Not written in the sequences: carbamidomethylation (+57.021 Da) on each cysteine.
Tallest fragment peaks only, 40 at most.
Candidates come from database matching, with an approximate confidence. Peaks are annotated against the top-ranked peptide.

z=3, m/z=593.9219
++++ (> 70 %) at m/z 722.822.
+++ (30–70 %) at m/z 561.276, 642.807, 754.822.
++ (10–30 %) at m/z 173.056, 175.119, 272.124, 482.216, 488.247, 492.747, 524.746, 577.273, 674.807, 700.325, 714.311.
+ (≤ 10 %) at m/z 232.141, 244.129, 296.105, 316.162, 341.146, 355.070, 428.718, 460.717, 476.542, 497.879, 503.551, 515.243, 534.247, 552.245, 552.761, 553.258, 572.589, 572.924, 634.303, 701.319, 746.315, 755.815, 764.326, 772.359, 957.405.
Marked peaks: 175.119 -> y1 +R | 552.245 -> y4 +ETM[+15.9949] | 764.326 -> y6 +PD | 460.717 -> y7^2 +R | 524.746 -> y8^2 +Q | 674.807 -> y10^2 +YH | 754.822 -> y11^2 +C | 503.551 -> y11^3 | 173.056 -> b2 +DG | 272.124 -> b3 +V | 488.247 -> y4-CH4SO | 700.325 -> y6-CH4SO | 746.315 -> y6-H2O | 428.718 -> y7-CH4SO^2 | 492.747 -> y8-CH4SO^2 | 642.807 -> y10-CH4SO^2 | 722.822 -> y11-CH4SO^2 | 244.129 -> a3 | 572.589 -> prec-CH4SO^3 | 572.924 -> prec-CH4SO^3+i
First choice: DGVCYHQRPDETM[+15.9949]R
Conf.: almost certain
Mods: oxidation on M13 | Monoisotopic mass: 1778.7465 Da | Mass error: -1.4 ppm | Matched intensity: 66% | Bond coverage: 8 of 13 | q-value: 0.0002 | Observed mass: 1778.744 Da | Order not fixed by the main ion series: D1-G2, Y5-H6, P9-D10, E11-M13

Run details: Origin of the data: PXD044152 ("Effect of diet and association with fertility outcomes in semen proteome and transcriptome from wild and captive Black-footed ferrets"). Sample species: Mustela nigripes. Experimental condition: material: semen (pooled by diet group); method: C18 nanoLC 60 min, Orbitrap Exploris 480, data-dependent acquisition. Digestion was done with trypsin.